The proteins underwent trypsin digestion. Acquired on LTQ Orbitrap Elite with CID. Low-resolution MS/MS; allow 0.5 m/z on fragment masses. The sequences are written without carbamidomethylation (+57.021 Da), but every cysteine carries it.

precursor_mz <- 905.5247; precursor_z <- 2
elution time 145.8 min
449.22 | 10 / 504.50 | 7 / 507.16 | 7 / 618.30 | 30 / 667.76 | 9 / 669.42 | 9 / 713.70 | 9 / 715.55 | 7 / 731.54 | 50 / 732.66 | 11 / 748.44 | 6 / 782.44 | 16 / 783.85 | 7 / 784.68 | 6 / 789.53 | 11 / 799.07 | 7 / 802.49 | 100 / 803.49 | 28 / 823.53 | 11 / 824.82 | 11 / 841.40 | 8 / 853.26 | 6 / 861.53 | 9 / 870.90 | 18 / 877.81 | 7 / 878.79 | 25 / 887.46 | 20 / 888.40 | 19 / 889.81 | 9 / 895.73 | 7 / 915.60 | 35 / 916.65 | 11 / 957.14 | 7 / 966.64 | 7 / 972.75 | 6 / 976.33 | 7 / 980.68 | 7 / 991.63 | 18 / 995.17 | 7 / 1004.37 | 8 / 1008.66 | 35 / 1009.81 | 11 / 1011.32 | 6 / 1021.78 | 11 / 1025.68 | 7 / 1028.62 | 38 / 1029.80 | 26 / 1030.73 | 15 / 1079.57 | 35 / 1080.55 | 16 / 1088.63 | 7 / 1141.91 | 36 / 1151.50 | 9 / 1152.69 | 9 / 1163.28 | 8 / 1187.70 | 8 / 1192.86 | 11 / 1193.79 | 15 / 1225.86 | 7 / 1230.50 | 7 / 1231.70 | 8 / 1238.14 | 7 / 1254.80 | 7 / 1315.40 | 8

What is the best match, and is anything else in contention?
VNINDIILIALNTDLR
Est. probability: 99%
Next best: nothing close

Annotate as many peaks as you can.
y4 at 504.50, y5 at 618.30, b6 at 669.42, y6 at 731.54, y6 iso1 at 732.66, b7 at 782.44, y14²⁺ at 799.07, y7 at 802.49, y7 iso1 at 803.49, b8 at 895.73, y8 at 915.60, y8 iso1 at 916.65, a9 at 980.68, b9-NH3 at 991.63, b9 at 1008.66, b9 iso1 at 1009.81, y9 at 1028.62, y9 iso1 at 1029.80, b10 at 1079.57, b10 iso1 at 1080.55, y10 at 1141.91, b11 at 1192.86, y11 at 1254.80

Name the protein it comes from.
Tudor domain-containing protein 3 (Tdrd3, A0A8I6A6B7), residues 31 to 46.